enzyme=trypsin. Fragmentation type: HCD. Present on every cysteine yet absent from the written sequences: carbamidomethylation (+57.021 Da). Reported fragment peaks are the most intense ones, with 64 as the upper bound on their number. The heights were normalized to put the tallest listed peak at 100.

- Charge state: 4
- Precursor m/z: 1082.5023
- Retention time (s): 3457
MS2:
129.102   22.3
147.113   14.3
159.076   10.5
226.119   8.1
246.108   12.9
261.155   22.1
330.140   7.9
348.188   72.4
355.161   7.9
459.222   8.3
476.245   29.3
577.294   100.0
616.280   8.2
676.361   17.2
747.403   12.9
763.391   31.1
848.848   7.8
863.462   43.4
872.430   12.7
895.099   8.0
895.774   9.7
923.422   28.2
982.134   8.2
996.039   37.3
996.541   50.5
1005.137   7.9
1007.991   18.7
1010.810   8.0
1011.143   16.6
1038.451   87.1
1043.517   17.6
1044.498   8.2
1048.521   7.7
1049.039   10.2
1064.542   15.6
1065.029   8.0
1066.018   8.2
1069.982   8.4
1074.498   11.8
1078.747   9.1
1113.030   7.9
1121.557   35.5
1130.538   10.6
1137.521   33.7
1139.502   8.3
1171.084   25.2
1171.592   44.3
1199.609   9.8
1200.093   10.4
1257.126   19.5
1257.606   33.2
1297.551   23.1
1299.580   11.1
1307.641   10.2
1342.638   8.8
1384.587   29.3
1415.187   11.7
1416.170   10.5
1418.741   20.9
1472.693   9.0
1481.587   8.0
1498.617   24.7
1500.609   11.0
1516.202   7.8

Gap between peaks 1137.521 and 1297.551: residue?
Peak-to-peak difference 160.030; matches cysteine (C) with carbamidomethylation, residue mass 160.031.

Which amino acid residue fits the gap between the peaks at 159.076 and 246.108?
The two peaks differ by 87.032; this matches serine (S), residue mass 87.032.

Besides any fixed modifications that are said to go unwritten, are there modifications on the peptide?
No modifications to list.

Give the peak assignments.
147.113 = y(1) | 261.155 = y(2) | 348.188 = y(3) | 476.245 = y(4) | 577.294 = y(5) | 676.361 = y(6) | 763.391 = y(7) | 923.422 = y(8) | 1038.451 = y(9) | 1137.521 = y(10) | 1297.551 = y(11) | 1384.587 = y(12) | 1498.617 = y(13) | 159.076 = b(2) | 246.108 = b(3) | 616.280 = b(6) | 1043.517 = b(10) | 1130.538 = b(11) | 1007.991 = b(19)(2+) | 1064.542 = b(20)(2+) | 1121.557 = b(21)(2+) | 1171.084 = b(22)(2+) | 1199.609 = b(23)(2+) | 1257.126 = b(24)(2+) | 1307.641 = b(25)(2+) | 1415.187 = b(27)(2+) | 1010.810 = b(29)(3+) | 129.102 = y(1)-H2O | 459.222 = y(4)-NH3 | 1481.587 = y(13)-NH3 | 848.848 = y(15)-NH3(2+) | 1113.030 = b(21)-NH3(2+) | 1342.638 = b(26)-NH3(2+) | 226.119 = PQ internal | 330.140 = SQN internal | 355.161 = PQE internal | 1011.143 = b(29)(3+) iso1 | 1171.592 = b(22)(2+) iso1

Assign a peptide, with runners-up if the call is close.
SASPCIADKISKPQELSSDLNVGDTSQNSCVDCSVTQSNK
Posterior probability: 99%